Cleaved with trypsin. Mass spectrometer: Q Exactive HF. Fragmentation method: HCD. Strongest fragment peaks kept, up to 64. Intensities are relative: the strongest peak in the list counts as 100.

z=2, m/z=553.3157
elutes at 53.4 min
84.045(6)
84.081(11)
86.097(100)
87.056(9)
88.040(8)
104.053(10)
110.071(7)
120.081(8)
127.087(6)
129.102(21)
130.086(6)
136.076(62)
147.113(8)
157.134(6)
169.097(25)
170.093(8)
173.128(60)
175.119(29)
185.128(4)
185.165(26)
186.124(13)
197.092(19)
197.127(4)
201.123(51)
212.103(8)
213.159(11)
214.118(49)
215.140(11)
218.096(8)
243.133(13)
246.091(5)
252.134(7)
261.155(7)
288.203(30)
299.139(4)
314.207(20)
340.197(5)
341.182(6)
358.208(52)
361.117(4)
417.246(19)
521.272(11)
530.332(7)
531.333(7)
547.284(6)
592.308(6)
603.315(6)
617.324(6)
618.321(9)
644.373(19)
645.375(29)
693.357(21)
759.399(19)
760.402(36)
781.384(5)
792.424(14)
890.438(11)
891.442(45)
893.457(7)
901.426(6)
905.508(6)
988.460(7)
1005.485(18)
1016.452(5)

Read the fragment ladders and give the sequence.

Given a precursor m/z of 553.3157 and a charge of 2+, the neutral mass equals 1104.617 Da.

y ladder from the C-terminus, baseline water + proton = 19.018:
y1 147.113: +128.095 = K
y2 261.155: +114.042 = N
y3 358.208: +97.053 = P
y4 521.272: +163.064 = Y
y5 592.308: +71.036 = A
y6 693.357: +101.049 = T
y7 792.424: +99.067 = V
y8 905.508: +113.084 = L/I
Difference between MH+ and the last y ion: 200.12 = possibly L/I + S, or T + V (order not shown)

b ladder from the N-terminus, baseline proton = 1.007:
b2 201.123: +200.116 = possibly L/I + S, or T + V (order not shown)
b3 314.207: +113.084 = L/I

Combined: [200.116]LVTAYPNK. These steps give only the mass of each gap. L is written for L/I.

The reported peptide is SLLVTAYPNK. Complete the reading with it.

SL weighs 200.116, for the gap of 200.116.
Peptide mass: 1104.618 Da (calculated).

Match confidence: confident
Fragment matches:
ion	m/z
L/I immonium	86.097
Y immonium	136.076
a(2)	173.128
y(3)	358.208
b(2)	201.123
int LV-CO	185.165
y(6)	693.357
y(1)-H2O	129.102
b(3)	314.207
y(7)	792.424
K-NH3 immonium	84.081
int LV	213.159
y(4)	521.272
N immonium	87.056
y(1)	147.113
int PN	212.103
y(2)	261.155
y(8)	905.508
y(1)-NH3	130.086
y(3)-NH3	341.182
y(5)	592.308
y(3)-H2O	340.197
Likely interfering peptide: VNMDNIEIR [z=2] - y(1) 175.119, b(2) 214.118, y(2) 288.203, y(3) 417.246, y(4) 530.332, y(5) 644.373, y(6) 759.399, y(7) 890.438